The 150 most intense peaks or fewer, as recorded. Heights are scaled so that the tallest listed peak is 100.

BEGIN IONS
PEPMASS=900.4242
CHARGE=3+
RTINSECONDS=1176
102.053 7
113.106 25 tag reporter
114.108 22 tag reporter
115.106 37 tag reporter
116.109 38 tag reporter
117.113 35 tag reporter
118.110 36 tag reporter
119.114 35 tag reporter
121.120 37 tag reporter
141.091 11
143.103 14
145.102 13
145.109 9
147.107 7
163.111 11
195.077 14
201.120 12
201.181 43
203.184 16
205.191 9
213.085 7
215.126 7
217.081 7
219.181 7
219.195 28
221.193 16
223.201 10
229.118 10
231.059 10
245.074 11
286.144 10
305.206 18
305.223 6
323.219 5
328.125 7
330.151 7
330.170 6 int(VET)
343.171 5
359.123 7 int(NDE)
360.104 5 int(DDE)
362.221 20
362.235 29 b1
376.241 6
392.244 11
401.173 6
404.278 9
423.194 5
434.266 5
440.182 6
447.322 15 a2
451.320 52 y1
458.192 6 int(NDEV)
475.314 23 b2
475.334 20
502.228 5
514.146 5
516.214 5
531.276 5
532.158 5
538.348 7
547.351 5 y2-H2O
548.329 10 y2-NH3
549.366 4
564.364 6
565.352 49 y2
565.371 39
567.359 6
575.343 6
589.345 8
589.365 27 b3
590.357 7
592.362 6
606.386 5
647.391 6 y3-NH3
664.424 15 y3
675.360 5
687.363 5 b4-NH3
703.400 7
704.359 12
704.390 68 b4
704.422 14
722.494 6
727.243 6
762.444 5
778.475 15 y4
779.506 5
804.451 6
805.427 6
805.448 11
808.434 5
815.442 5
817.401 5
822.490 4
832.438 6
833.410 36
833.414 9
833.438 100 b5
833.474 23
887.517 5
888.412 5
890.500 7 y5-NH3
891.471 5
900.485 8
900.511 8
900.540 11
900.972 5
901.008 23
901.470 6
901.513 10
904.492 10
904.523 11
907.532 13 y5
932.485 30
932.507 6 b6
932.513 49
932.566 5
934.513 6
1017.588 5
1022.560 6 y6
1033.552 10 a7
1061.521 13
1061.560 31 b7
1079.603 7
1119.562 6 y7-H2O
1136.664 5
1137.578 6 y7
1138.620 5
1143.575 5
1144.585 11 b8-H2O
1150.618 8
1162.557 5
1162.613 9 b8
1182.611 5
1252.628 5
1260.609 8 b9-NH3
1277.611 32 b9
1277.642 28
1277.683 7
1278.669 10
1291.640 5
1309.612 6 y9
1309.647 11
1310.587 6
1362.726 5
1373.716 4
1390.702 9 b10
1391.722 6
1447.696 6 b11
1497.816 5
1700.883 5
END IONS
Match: (+304.21)-GINDEVETDLGDDDENVNK(+304.21) (confidence 0.99)
Mods: an iTRAQ 8-plex tag on the N-terminus and an iTRAQ 8-plex tag on K19
Error: -19.4 ppm
Explained intensity: 45%
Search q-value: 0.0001
Observed mass: 2698.251 Da

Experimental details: Species: Arachis hypogaea. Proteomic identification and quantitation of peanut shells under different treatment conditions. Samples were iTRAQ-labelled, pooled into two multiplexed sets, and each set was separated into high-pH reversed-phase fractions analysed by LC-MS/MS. Peptides were produced with trypsin as the protease. Instrument: TripleTOF 5600.